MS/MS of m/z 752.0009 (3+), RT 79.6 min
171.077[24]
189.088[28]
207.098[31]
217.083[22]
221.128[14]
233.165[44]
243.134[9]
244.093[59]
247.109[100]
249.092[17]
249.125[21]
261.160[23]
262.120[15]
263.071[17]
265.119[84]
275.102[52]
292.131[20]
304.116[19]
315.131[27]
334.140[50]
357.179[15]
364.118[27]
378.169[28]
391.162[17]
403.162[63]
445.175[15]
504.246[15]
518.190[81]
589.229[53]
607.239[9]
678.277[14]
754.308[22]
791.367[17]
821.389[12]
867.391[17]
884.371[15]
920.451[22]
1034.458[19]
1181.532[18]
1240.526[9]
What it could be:
1) EYQDAFLFNELKGETM[+15.9949]DTS [probable]
Mods: oxidation on M16
Monoisotopic mass: 2252.9783 Da
Error: +1.1 ppm
Backbone bonds with an ion: 5 of 18
Species: Homo sapiens
Measured neutral mass: 2252.981 Da
Ion assignments:
y2-18: 189.09
y2: 207.10
int(DT): 217.08
int(FL-28): 233.17
int(EL): 243.13
int(QD): 244.09
int(TM[+15.9949]): 249.09
int(FL): 261.16
int(FN): 262.12
int(M[+15.9949]D): 263.07
a2: 265.12
b2-18: 275.10
int(YQ): 292.13
y3-18: 304.12
int(QDA): 315.13
int(DAF): 334.14
int(NEL): 357.18
int(TM[+15.9949]D): 364.12
int(FNE): 391.16
b3-18: 403.16
int(LFNE): 504.25
b4-18: 518.19
b5-18: 589.23
b5: 607.24
b6: 754.31
b7: 867.39
y8: 884.37

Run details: Origin (species): Homo sapiens. Digestion of the proteins employed trypsin. Instrument: Q Exactive HF (fragmentation by HCD).